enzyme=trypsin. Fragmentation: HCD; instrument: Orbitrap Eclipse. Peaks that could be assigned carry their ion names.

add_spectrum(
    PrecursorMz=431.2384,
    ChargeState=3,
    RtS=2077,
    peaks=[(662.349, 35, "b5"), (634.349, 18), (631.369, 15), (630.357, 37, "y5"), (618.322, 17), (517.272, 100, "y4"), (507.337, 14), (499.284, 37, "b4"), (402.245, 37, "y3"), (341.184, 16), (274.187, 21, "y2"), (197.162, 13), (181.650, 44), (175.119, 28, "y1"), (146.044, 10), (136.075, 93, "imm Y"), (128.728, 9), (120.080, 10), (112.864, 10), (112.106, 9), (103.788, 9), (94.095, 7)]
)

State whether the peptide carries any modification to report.
No.

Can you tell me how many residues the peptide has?
A total of 10 residues.

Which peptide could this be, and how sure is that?
KLQEYLDQVR
Confidence: very strong, 99%

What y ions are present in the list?
y1, y2, y3, y4 and y5.

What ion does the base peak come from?
m/z 517.272 is assigned as y4, that is, the last 4 residues (DQVR), charge 1+.

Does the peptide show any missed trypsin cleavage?
missed=1; after K1.

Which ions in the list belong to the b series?
b4 and b5.